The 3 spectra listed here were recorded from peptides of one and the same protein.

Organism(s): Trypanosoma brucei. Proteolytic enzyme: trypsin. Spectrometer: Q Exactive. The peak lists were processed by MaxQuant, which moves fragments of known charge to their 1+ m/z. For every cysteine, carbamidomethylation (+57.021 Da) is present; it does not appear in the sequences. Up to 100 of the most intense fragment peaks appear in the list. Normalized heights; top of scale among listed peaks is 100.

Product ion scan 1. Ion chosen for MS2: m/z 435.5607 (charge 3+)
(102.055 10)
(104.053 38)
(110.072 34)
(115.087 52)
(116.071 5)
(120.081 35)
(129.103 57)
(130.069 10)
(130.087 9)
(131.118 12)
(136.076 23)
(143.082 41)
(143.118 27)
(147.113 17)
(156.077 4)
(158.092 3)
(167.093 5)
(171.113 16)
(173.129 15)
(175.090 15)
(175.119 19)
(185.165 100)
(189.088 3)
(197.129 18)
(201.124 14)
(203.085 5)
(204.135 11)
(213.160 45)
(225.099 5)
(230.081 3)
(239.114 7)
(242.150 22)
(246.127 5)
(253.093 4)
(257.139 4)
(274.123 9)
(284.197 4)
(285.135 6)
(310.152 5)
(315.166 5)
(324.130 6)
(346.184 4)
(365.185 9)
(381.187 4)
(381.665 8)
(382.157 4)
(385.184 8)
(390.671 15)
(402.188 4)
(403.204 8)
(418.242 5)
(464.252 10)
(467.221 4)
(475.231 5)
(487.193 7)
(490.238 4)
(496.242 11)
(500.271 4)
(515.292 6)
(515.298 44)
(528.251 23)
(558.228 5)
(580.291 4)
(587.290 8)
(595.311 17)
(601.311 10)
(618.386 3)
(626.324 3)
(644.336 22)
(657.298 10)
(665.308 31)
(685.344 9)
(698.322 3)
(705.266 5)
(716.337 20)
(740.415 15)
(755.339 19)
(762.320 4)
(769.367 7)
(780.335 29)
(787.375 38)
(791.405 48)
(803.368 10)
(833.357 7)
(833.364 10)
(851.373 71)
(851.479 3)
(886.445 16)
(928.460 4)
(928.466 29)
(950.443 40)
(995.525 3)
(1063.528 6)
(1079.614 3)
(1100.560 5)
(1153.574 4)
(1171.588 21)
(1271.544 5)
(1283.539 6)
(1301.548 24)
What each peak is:
| m/z | ion |
|---|---|
| 147.113 | y1 |
| 365.185 | y3 |
| 528.251 | y4 |
| 665.308 | y5 |
| 780.335 | y6 |
| 390.671 | y6 2+ |
| 851.373 | y7 |
| 950.443 | y8 |
| 1063.528 | y9 |
| 143.082 | b2 |
| 242.150 | b3 |
| 129.103 | y1-H2O |
| 130.087 | y1-NH3 |
| 464.252 | y4-CH4SO |
| 601.311 | y5-CH4SO |
| 716.337 | y6-CH4SO |
| 382.157 | y6-NH3 2+ |
| 787.375 | y7-CH4SO |
| 886.445 | y8-CH4SO |
| 115.087 | a2 |
| 284.197 | AVI internal |
| 324.130 | AN(+0.98)H internal |
| 487.193 | AN(+0.98)HY internal |
| 104.053 | imm. M |
| 110.072 | imm. H |
| 136.076 | imm. Y |
Ranking:
1) AAVIVAN(+0.98)HYAM(+15.99)K: almost certain, 99%

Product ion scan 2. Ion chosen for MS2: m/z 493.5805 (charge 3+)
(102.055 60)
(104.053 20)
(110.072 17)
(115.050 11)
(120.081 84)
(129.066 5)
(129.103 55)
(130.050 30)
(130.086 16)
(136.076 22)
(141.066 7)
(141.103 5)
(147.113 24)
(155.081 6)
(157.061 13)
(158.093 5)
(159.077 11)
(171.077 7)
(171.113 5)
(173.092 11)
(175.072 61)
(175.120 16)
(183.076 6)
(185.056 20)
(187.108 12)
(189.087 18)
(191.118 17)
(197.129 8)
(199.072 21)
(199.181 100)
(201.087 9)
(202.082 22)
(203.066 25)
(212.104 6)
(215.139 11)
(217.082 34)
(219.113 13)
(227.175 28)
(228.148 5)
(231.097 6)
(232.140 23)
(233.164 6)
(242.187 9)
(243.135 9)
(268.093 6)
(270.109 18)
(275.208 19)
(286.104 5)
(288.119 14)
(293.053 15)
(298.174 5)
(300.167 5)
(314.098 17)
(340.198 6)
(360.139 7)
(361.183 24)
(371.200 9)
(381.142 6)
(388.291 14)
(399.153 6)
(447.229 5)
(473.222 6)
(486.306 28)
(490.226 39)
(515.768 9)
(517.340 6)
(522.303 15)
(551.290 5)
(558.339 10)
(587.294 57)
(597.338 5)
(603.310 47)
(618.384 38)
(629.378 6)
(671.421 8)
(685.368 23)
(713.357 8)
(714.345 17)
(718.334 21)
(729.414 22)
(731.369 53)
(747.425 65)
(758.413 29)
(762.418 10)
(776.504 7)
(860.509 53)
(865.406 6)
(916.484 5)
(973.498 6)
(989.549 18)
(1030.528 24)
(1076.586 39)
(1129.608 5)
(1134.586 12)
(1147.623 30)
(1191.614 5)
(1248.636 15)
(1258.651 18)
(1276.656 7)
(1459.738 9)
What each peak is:
| m/z | ion |
|---|---|
| 147.113 | y1 |
| 275.208 | y2 |
| 388.291 | y3 |
| 517.340 | y4 |
| 618.384 | y5 |
| 747.425 | y6 |
| 860.509 | y7 |
| 989.549 | y8 |
| 1076.586 | y9 |
| 1147.623 | y10 |
| 1276.656 | y11 |
| 203.066 | b2 |
| 129.103 | y1-H2O |
| 130.086 | y1-NH3 |
| 729.414 | y6-H2O |
| 1129.608 | y10-H2O |
| 1258.651 | y11-H2O |
| 185.056 | b2-H2O |
| 314.098 | b3-H2O |
| 175.072 | a2 |
| 270.109 | SEA-H2O internal |
| 288.119 | SEA internal |
| 360.139 | Q(+0.98)TE internal |
| 473.222 | EIQ(+0.98)T internal |
| 102.055 | imm. E |
Ranking:
1) DSEASEIQ(+0.98)TELKK: almost certain, 99%

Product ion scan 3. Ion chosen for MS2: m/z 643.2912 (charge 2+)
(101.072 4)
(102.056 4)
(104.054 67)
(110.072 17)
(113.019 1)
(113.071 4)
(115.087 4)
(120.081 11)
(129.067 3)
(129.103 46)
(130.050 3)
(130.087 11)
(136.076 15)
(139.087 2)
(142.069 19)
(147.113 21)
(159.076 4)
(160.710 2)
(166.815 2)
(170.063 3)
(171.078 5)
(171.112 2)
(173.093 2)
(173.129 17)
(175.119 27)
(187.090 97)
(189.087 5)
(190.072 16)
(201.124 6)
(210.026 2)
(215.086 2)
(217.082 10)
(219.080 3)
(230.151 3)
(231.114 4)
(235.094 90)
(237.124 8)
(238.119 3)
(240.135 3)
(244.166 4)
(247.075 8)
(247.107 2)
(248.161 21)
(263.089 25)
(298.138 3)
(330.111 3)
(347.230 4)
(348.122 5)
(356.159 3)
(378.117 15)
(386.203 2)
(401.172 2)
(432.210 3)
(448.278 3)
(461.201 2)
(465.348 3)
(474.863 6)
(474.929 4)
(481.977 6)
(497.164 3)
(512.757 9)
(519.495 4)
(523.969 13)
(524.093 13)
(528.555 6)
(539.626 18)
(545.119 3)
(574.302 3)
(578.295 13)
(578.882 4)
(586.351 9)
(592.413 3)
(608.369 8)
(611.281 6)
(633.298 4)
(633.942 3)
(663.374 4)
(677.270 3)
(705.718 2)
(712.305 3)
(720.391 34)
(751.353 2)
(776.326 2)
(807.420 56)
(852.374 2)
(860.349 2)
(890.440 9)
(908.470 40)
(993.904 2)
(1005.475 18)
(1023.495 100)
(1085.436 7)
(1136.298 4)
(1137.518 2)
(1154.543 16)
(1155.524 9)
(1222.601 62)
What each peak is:
| m/z | ion |
|---|---|
| 147.113 | y1 |
| 248.161 | y2 |
| 347.230 | y3 |
| 448.278 | y4 |
| 663.374 | y6 |
| 720.391 | y7 |
| 807.420 | y8 |
| 908.470 | y9 |
| 1023.495 | y10 |
| 1154.543 | y11 |
| 263.089 | b2 |
| 378.117 | b3 |
| 129.103 | y1-H2O |
| 130.087 | y1-NH3 |
| 230.151 | y2-H2O |
| 1137.518 | y11-NH3 |
| 235.094 | a2 |
| 159.076 | GT internal |
| 171.078 | TS-H2O internal |
| 173.129 | TV-CO internal |
| 189.087 | TS internal |
| 201.124 | TV internal |
| 217.082 | DT internal |
| 219.080 | MD-CO internal |
| 247.075 | MD internal |
| 330.111 | MDT-H2O internal |
| 348.122 | MDT internal |
| 104.054 | imm. M |
Ranking:
1) MMDTSGTNTVTK: almost certain, 99%

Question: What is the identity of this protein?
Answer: Variant surface glycoprotein MITAT 1.2 (P26332).

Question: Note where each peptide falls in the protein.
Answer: AAVIVANHYAMK (90-101), MMDTSGTNTVTK (150-161), DSEASEIQTELKK (313-325).

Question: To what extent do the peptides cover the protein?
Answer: Of the 476 residues in the protein, the peptides cover 37, or 8%.